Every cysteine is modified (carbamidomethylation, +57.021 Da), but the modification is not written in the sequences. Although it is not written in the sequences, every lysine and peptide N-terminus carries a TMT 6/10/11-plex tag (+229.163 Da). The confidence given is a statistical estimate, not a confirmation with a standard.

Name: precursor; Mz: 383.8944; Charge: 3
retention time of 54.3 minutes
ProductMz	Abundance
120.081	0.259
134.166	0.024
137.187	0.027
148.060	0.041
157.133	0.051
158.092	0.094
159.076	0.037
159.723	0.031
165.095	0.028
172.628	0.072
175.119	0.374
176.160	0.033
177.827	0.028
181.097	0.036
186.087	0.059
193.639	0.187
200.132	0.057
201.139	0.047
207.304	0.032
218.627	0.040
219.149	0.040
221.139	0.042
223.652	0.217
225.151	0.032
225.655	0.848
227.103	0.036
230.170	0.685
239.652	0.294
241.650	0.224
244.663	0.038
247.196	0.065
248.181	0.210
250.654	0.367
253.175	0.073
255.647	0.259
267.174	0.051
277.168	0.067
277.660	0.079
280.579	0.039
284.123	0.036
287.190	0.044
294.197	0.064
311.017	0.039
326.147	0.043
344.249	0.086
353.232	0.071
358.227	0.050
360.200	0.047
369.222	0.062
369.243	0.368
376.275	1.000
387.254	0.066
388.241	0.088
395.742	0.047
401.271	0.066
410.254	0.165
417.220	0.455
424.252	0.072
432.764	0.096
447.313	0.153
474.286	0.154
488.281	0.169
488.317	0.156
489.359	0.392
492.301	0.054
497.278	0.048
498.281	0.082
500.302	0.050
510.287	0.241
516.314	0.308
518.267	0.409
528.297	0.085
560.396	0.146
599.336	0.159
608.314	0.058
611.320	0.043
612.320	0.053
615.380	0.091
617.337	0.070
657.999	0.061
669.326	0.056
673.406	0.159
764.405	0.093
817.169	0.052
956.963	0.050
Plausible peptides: {"RFVTGGQR": 0.99}
Mods: only the fixed ones
Elemental formula: C47[13C]4H85N16[15N]O13
Precursor error: -0.3 ppm
Share of listed intensity explained: 30%
Bond coverage: 7 of 7
Observed mass: 1148.661 Da
Fragment ions:
175.12 y1
360.20 y3
417.22 y4
518.27 y5
617.34 y6
764.41 y7
193.64 b1²⁺
267.17 b2²⁺
395.74 b5²⁺
424.25 b6²⁺
488.28 b7²⁺
158.09 y1-NH3
516.31 b2-NH3
615.38 b3-NH3
358.23 b4-H2O²⁺
120.08 immonium F
230.17 cleaved tag

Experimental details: Derived from Homo sapiens. Protease: trypsin. Spectra from Q Exactive, fragmentation method HCD.